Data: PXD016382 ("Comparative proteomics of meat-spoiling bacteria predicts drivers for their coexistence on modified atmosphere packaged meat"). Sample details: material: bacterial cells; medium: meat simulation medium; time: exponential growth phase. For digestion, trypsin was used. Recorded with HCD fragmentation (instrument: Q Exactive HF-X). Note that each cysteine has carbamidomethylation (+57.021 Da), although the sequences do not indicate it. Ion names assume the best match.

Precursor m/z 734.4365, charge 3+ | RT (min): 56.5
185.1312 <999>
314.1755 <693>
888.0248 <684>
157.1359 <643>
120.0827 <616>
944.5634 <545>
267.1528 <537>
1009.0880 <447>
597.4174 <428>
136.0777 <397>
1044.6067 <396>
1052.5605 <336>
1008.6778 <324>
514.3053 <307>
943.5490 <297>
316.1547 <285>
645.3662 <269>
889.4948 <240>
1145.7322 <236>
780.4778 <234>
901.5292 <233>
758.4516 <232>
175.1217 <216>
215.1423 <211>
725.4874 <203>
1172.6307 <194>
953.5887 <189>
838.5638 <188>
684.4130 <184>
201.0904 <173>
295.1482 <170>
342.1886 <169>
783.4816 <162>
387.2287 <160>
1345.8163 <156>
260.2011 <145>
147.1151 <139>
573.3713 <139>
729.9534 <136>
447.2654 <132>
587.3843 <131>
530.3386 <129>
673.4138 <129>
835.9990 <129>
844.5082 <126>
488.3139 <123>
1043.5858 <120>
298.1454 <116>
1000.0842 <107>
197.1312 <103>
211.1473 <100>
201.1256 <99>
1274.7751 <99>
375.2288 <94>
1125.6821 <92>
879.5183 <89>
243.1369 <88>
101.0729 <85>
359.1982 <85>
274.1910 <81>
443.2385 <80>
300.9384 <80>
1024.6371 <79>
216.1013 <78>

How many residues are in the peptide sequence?
The peptide has 20 residues.

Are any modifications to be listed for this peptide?
The answer is no.

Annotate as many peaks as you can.
mz,ion
175.12,y1
274.19,y2
597.42,y5
838.56,y7
1008.68,y9
1145.73,y10
573.37,y10 2+
1274.78,y11
1345.82,y12
673.41,y12 2+
729.95,y13 2+
780.48,y14 2+
844.51,y15 2+
888.02,y16 2+
944.56,y17 2+
1009.09,y18 2+
1044.61,y19 2+
185.13,b2
314.18,b3
836.00,y15-NH3 2+
879.52,y16-NH3 2+
1000.08,y18-H2O 2+
157.14,a2
197.13,int TI-H2O
201.09,int AE
201.13,int LS
211.15,int PI
215.14,int TI
216.10,int SQ
243.14,int EL
101.07,immonium Q

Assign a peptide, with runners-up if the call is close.
IAELSQTIAEHGLIQPIIVR
Probability correct: 99%
Other candidates: n/a
Another precursor seems to contribute: FFEDNNIVLDIK (2+), giving y1 147.12, y2 260.20, b2 295.15, y3 375.23, y4 488.31, y5 587.38, y9 1043.59, y10 1172.63